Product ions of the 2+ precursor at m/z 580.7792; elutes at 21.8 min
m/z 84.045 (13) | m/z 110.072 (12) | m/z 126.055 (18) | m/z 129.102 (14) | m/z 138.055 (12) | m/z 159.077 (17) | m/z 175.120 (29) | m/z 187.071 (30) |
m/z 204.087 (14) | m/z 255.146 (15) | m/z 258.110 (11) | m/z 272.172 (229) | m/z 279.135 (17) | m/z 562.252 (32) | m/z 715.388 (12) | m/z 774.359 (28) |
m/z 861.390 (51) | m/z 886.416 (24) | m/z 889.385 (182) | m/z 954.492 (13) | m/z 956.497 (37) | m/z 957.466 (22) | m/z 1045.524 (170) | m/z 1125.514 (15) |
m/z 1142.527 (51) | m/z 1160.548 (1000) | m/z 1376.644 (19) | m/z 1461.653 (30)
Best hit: DAASQRMEPR, 0.99
PTMs: none
Formula: C45H77N17O17S
Theoretical neutral mass: 1159.5404 Da
Precursor error: +3.0 ppm
Bond coverage: 5 of 9
Protein match: HLA class I histocompatibility antigen, A alpha chain (HLA-A, P04439)
Position in protein: 63-72
Taxon: Homo sapiens
Order taken from the database: S4-E8
Peak assignments:
- y1, 175.120
- y2, 272.172
- y9, 1045.524
- b2, 187.071
- b3, 258.110
- b8, 889.385
- y2-NH3, 255.146
- y7-NH3, 886.416
- y8-NH3, 957.466
- a2, 159.077
- a8, 861.390
- p, 1160.548
- imm(E-H2O), 84.045

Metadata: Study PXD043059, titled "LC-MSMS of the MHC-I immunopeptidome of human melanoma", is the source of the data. This one is from Homo sapiens. Conditions of this sample: extract: MHC class I immunoprecipitated peptides. The peptides went into the measurement without being digested by a protease. Measurements were performed with orbitrap as the instrument.